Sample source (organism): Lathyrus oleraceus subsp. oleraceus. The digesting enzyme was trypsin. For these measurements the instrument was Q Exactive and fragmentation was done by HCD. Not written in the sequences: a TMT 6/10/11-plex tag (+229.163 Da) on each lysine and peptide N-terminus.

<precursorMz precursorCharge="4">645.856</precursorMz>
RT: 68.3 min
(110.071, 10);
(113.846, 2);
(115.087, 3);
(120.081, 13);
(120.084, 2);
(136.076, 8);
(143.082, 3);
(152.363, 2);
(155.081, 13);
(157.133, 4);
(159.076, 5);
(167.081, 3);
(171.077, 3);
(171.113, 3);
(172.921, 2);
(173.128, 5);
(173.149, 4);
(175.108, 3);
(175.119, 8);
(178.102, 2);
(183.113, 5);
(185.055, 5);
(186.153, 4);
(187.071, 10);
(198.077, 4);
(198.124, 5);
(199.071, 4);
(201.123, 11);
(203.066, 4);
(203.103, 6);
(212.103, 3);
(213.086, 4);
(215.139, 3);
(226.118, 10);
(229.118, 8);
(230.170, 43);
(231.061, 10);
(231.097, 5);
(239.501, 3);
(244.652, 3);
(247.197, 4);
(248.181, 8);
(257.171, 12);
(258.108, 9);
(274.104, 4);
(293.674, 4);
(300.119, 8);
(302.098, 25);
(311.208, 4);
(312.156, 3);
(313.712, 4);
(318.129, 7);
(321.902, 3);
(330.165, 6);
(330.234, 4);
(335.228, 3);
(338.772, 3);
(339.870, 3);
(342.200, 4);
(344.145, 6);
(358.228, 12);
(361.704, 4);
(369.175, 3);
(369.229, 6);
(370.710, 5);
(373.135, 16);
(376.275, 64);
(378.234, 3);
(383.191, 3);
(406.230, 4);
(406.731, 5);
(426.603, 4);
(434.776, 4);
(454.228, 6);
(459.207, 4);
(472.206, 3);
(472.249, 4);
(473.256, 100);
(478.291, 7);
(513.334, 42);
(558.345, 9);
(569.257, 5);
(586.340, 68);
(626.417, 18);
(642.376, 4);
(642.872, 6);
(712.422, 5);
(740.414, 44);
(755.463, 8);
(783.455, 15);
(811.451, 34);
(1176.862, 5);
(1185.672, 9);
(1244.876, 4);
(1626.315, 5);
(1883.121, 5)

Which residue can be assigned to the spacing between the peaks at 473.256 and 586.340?
Spacing 113.084 -> leucine or isoleucine (L/I), residue mass 113.084.

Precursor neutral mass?
Applying (m/z − 1.00728) × 4 yields 2579.395 Da.

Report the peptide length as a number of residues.
Residue count: 20.

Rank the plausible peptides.
QDLPGALDDAAVTESLELHK (high, 99%)

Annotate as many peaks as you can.
y1 = 376.275, y2 = 513.334, y2^2 = 257.171, y3 = 626.417, y3^2 = 313.712, y4 = 755.463, y4^2 = 378.234, y5^2 = 434.776, y6^2 = 478.291, y8 = 1185.672, y9^2 = 642.872, b1 = 358.228, b2 = 473.256, b3 = 586.340, b5 = 740.414, b6 = 811.451, y4-18^2 = 369.229, a1 = 330.234, a3 = 558.345, a5 = 712.422, a6 = 783.455, internal AA-28 = 115.087, internal AA = 143.082, internal PG = 155.081, internal DA-28 = 159.076, internal AV = 171.113, internal VT-28 = 173.128, internal VT-18 = 183.113, internal DA = 187.071, internal VT = 201.123, internal DD-28 = 203.066, internal TE-28 = 203.103, internal TE-18 = 213.086, internal PGA = 226.118, internal DL = 229.118, internal DD = 231.061, internal TE = 231.097, internal DAA = 258.108, internal TES-18 = 300.119, internal DDA = 302.098, internal VTE-18 = 312.156, internal TES = 318.129, internal VTE = 330.165, internal LDD = 344.145, internal DDAA = 373.135, internal DLPG = 383.191, internal PGALD = 454.228, internal ESLE = 459.207, internal PGALDD = 569.257, Imm-H = 110.071, whole tag = 230.170

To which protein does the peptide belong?
Arf GTPase arf1 (KIW84_040384, A0A9D4X564, Pisum sativum), residues 128 to 147.

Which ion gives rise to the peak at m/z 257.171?
That peak, m/z 257.171, is y2^2: the last 2 residues (HK), charge 2+.